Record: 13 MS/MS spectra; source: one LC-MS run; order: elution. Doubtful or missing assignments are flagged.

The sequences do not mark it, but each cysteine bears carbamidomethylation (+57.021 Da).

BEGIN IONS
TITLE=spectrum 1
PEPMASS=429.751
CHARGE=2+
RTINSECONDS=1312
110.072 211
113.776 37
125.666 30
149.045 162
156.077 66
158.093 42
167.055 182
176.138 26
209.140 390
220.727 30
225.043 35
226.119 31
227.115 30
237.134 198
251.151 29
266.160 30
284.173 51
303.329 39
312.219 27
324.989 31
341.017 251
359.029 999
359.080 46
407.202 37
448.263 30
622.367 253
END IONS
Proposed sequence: HVPQLHK (likely)
Fragment ions:
  110.072 imm. H
  209.140 a2+
  237.134 b2+
  266.160 y2-H2O+
  284.173 y2+
  622.367 y5+

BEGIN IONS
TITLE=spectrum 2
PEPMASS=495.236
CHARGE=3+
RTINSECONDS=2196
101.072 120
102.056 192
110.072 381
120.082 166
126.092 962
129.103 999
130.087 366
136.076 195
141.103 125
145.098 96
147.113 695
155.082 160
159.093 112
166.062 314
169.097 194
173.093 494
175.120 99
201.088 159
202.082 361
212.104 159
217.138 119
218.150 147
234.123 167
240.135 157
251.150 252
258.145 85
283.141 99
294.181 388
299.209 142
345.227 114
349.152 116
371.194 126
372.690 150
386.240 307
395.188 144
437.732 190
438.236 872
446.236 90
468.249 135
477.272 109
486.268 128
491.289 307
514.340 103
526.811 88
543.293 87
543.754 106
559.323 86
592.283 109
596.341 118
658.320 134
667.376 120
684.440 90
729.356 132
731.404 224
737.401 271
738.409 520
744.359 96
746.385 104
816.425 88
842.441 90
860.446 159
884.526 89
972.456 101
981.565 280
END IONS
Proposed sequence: QTAPNWQDHSTAK (confident)
Fragment ions:
  101.072 a1+
  110.072 imm. H
  129.103 y1-H2O+
  130.087 y1-NH3+
  147.113 y1+
  159.093 imm. W
  212.104 b2-H2O+
  218.150 y2+
  283.141 b3-H2O+
  395.188 y10+++
  543.293 y5+
  543.754 y9++
  592.283 y10++
  658.320 y6+
  972.456 y8+

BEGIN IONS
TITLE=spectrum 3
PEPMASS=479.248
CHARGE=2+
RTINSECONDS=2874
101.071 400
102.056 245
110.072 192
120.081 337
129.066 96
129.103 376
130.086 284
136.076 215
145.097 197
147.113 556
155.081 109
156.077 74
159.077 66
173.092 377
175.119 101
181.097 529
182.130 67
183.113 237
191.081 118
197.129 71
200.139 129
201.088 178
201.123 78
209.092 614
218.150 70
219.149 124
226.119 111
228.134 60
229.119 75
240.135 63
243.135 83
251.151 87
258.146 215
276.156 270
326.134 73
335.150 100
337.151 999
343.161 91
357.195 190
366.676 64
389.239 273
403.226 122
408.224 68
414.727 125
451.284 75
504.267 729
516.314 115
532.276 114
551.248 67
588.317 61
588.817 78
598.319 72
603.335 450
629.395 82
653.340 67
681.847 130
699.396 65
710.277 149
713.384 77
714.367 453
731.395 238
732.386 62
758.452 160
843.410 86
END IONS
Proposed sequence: EPQVDLEK (confident)
Fragment ions:
  101.071 imm. Q
  102.056 a1+
  129.103 y1-H2O+
  130.086 y1-NH3+
  147.113 y1+
  200.139 QV-CO internal
  201.123 DL-CO internal
  209.092 b2-H2O+
  226.119 PQ internal
  228.134 QV internal
  229.119 DL internal
  243.135 LE internal
  258.146 y2-H2O+
  276.156 y2+
  337.151 b3-H2O+
  343.161 QVD internal
  357.195 y6-H2O++
  389.239 y3+
  414.727 y7++
  504.267 y4+
  551.248 b5-H2O+
  603.335 y5+
  713.384 y6-H2O+
  714.367 y6-NH3+
  731.395 y6+

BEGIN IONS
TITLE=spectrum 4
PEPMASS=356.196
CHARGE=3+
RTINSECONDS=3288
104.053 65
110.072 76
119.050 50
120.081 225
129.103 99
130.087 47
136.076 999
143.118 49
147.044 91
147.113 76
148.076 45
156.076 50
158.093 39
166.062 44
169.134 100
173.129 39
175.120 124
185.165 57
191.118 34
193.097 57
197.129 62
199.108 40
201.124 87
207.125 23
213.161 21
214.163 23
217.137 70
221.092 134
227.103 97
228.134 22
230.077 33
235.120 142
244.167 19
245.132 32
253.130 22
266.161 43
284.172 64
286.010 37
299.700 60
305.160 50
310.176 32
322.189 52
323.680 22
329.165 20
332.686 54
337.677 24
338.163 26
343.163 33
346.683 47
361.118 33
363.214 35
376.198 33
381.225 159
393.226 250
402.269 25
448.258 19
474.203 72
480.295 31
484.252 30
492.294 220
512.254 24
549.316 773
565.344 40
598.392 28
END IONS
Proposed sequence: LMNDIVPHK (probable)
Fragment ions:
  104.053 imm. M
  110.072 imm. H
  129.103 y1-H2O+
  130.087 y1-NH3+
  147.113 y1+
  191.118 y3++
  217.137 a2+
  245.132 b2+
  266.161 y2-H2O+
  284.172 y2+
  363.214 y3-H2O+
  381.225 y3+
  474.203 b4+
  480.295 y4+

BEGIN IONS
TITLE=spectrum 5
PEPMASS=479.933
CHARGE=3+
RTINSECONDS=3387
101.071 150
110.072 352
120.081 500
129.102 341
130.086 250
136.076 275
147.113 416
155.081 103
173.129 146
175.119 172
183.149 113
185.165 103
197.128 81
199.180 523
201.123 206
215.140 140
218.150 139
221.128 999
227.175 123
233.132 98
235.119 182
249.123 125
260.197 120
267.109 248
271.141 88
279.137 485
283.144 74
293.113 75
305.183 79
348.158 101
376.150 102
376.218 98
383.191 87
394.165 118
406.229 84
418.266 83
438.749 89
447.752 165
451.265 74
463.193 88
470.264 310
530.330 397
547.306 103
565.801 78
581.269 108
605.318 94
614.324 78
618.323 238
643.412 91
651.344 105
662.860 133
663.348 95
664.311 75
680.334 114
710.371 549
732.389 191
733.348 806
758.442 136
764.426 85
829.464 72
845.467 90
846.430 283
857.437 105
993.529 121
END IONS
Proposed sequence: LPPHTQIFQAGTK (confident)
Fragment ions:
  101.071 imm. Q
  110.072 imm. H
  120.081 imm. F
  129.102 y1-H2O+
  130.086 y1-NH3+
  147.113 y1+
  183.149 a2+
  305.183 y3+
  376.218 y4+
  565.801 y10++
  605.318 y11-H2O++
  614.324 y11++
  651.344 y6+
  662.860 y12++
  764.426 y7+
  993.529 y9+

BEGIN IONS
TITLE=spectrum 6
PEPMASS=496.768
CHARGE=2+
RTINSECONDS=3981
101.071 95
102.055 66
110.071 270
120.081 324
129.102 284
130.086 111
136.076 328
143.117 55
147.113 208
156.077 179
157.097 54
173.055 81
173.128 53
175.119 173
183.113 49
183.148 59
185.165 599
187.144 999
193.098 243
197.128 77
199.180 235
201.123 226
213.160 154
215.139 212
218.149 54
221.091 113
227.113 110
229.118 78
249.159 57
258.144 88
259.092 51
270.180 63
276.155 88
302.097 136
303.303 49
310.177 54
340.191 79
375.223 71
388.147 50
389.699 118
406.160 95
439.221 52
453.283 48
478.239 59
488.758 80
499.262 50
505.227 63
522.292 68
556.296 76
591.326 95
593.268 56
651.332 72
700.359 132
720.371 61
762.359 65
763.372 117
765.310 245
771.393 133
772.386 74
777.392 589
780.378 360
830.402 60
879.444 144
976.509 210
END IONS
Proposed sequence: LVEEFVEK (confident)
Fragment ions:
  102.055 imm. E
  120.081 imm. F
  129.102 y1-H2O+
  130.086 y1-NH3+
  147.113 y1+
  185.165 a2+
  213.160 b2+
  258.144 y2-H2O+
  276.155 y2+
  375.223 y3+
  406.160 EEF internal
  505.227 VEEF internal
  522.292 y4+
  651.332 y5+
  762.359 y6-H2O+
  780.378 y6+
  879.444 y7+

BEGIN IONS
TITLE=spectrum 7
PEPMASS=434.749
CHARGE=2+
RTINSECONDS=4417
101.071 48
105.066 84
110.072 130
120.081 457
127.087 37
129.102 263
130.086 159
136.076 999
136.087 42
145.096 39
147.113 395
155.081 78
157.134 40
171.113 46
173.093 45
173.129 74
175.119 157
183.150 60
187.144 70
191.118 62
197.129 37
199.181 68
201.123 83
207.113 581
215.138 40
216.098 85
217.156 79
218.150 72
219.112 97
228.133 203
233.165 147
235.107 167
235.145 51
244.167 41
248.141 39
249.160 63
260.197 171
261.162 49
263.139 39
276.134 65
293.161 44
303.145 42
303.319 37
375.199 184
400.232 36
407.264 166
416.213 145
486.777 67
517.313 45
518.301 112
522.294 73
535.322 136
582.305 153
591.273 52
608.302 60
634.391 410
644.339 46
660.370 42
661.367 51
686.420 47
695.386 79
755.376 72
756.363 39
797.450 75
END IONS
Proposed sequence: AYVQFLK (confident)
Fragment ions:
  101.071 imm. Q
  120.081 imm. F
  129.102 y1-H2O+
  130.086 y1-NH3+
  136.076 imm. Y
  147.113 y1+
  207.113 a2+
  228.133 VQ internal
  235.107 b2+
  235.145 YV-CO internal
  248.141 QF-CO internal
  260.197 y2+
  263.139 YV internal
  276.134 QF internal
  375.199 VQF internal
  407.264 y3+
  517.313 y4-H2O+
  518.301 y4-NH3+
  535.322 y4+
  634.391 y5+
  797.450 y6+

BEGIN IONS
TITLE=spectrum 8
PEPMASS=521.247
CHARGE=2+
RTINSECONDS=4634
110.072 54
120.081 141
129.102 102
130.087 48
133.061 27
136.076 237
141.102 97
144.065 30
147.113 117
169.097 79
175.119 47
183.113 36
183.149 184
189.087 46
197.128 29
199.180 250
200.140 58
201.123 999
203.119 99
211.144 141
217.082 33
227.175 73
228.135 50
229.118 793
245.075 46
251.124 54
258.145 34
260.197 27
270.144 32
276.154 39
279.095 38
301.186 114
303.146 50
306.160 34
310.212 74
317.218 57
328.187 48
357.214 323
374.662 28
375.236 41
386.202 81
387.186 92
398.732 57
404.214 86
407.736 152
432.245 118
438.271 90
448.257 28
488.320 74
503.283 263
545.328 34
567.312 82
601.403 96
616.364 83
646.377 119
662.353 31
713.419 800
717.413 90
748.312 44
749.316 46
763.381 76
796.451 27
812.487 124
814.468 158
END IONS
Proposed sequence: DTYDVFPGK (probable)
Fragment ions:
  120.081 imm. F
  129.102 y1-H2O+
  130.087 y1-NH3+
  136.076 imm. Y
  147.113 y1+
  189.087 a2+
  217.082 b2+
  301.186 y3+
  448.257 y4+
  662.353 y6+

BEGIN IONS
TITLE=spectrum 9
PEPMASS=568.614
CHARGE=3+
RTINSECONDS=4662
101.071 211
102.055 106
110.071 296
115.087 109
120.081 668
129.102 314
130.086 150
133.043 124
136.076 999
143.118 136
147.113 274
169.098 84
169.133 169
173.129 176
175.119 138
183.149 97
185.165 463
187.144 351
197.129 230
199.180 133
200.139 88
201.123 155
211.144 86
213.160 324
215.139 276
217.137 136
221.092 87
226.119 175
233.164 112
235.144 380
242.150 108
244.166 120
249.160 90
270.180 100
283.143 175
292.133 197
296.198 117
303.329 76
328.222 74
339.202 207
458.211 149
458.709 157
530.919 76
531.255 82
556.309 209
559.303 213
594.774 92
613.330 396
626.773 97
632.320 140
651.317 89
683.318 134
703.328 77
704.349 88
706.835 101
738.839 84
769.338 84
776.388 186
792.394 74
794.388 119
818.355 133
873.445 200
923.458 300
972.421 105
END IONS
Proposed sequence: LPQLGLSAEHGCFM[Oxidation]K (probable)
Fragment ions:
  101.071 imm. Q
  102.055 imm. E
  110.071 imm. H
  120.081 imm. F
  129.102 y1-H2O+
  130.086 y1-NH3+
  133.043 imm. C(cam)
  147.113 y1+
  183.149 a2+
  211.144 b2+
  339.202 b3+
  530.919 y14+++
  531.255 y14+++ 13C
  594.774 y11-CH4SO++
  626.773 y11++
  651.317 y12-CH4SO++
  683.318 y12++
  738.839 y13-NH3++

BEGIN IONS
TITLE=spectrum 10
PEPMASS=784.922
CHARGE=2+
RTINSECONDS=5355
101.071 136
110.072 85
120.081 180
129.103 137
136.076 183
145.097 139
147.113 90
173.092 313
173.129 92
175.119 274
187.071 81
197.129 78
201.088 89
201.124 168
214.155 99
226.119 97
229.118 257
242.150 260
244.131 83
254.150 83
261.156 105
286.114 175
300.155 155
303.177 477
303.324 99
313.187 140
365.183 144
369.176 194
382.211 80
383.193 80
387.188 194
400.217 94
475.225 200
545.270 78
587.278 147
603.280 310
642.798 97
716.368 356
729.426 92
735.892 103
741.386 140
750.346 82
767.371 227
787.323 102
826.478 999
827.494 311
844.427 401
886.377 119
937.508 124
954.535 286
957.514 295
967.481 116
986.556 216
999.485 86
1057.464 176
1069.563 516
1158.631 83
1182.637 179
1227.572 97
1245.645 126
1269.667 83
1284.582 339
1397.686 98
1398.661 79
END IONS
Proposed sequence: LDASLDQPQEALIR (confident)
Fragment ions:
  101.071 imm. Q
  175.119 y1+
  201.124 a2+
  229.118 b2+
  300.155 b3+
  369.176 b4-H2O+
  387.188 b4+
  729.426 y6+
  826.478 y7+
  937.508 y8-NH3+
  954.535 y8+
  1069.563 y9+
  1182.637 y10+

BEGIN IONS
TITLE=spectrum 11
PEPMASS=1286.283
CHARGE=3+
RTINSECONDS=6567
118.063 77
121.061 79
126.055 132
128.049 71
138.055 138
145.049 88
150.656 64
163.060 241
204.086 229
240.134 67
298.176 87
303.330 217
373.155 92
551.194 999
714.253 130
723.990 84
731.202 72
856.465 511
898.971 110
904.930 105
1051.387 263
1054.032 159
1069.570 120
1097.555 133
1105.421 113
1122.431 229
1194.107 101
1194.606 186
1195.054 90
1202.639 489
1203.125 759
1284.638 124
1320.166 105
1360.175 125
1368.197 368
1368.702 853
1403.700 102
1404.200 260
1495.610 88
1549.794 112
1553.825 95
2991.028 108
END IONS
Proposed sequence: DGSDTCTSNLAPAYPISPVDNFNTHINVPHQFISK (possible)
Fragment ions:
  240.134 APA internal
  298.176 PIS internal
  856.465 y7+
  1051.387 b10+
  1054.032 y18++
  1069.570 y9+
  1097.555 y19++
  1105.421 b11-NH3+
  1122.431 b11+
  1194.107 y21-NH3++
  1194.606 y21-NH3++ 13C
  1202.639 y21++
  1368.197 y24++
  1368.702 y24++ 13C
  1403.700 y25++
  1404.200 y25++ 13C

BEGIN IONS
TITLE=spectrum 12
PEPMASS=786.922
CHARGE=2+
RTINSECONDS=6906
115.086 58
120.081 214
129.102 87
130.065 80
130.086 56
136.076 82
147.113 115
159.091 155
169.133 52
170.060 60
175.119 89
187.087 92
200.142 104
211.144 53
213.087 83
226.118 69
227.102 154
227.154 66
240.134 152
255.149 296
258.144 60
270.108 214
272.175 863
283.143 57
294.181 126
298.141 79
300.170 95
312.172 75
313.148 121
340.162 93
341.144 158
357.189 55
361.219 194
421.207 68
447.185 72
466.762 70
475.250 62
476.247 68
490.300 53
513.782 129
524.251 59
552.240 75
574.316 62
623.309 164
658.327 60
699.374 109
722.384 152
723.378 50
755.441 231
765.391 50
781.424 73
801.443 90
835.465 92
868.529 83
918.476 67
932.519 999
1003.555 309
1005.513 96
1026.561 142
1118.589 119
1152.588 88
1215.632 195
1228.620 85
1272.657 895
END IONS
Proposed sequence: SQDFNLLPIEQLR (likely)
Fragment ions:
  120.081 imm. F
  175.119 y1+
  755.441 y6+
  868.529 y7+

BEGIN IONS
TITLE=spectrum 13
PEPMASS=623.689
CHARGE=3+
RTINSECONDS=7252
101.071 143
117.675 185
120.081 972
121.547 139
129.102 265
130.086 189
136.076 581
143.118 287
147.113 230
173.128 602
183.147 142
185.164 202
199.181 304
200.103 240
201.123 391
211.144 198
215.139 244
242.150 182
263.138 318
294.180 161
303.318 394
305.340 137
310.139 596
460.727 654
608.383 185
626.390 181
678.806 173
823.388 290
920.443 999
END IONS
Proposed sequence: SILQIAPILPGQQFTDK (probable)
Fragment ions:
  101.071 imm. Q
  120.081 imm. F
  129.102 y1-H2O+
  130.086 y1-NH3+
  147.113 y1+
  173.128 a2+
  183.147 PI-CO internal
  201.123 b2+
  211.144 PI internal
  242.150 LQ internal
  460.727 y8++
  608.383 b6-H2O+
  626.390 b6+
  823.388 y7+
  920.443 y8+

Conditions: The protein sample was treated with trypsin for digestion. Fragmentation method: HCD.